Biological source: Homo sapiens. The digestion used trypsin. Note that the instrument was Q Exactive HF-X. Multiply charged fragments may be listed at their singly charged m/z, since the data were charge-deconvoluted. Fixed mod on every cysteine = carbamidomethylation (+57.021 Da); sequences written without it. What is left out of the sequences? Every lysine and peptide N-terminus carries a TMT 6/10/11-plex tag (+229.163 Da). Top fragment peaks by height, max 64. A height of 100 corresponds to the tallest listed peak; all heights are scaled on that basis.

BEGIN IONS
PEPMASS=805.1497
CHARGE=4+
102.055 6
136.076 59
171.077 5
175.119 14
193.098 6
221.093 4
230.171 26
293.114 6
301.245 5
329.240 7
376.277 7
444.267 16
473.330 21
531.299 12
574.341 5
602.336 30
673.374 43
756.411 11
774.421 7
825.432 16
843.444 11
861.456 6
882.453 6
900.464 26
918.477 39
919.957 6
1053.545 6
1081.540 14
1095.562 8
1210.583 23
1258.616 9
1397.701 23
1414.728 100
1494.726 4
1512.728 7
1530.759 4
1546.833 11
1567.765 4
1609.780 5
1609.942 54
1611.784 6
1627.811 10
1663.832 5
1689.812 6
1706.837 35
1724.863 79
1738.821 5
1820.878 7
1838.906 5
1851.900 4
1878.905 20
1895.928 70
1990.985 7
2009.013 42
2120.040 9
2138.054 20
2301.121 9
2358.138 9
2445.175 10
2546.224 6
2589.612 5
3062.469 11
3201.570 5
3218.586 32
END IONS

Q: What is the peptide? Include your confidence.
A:
#1 VDSAATSGYEIGNPPDYRGQSCMKR, 99%

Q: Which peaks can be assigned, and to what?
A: y1 (175.119); y7 (1095.562); y9 (1414.728); b1 (329.240); b2 (444.267); b3 (531.299); b4 (602.336); b5 (673.374); b6 (774.421); b7 (861.456); b8 (918.477); b9 (1081.540); b10 (1210.583); b13 (1494.726); y9-17 (1397.701); y10-17 (1512.728); y11-17 (1609.780); y12-17 (1706.837); y13-17 (1820.878); y15-17 (1990.985); y16-17 (2120.040); b6-18 (756.411); b7-18 (843.444); b8-18 (900.464); a1 (301.245); a4 (574.341); a9 (1053.545); GY-28 internal (193.098); GY internal (221.093); YE internal (293.114); immonium E (102.055); immonium Y (136.076); whole tag (230.171)

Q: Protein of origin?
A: Low molecular weight phosphotyrosine protein phosphatase (ACP1, P24666), residues 42 to 66.

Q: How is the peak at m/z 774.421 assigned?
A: The peak at m/z 774.421 is b6: the first 6 residues (VDSAAT), charge 1+.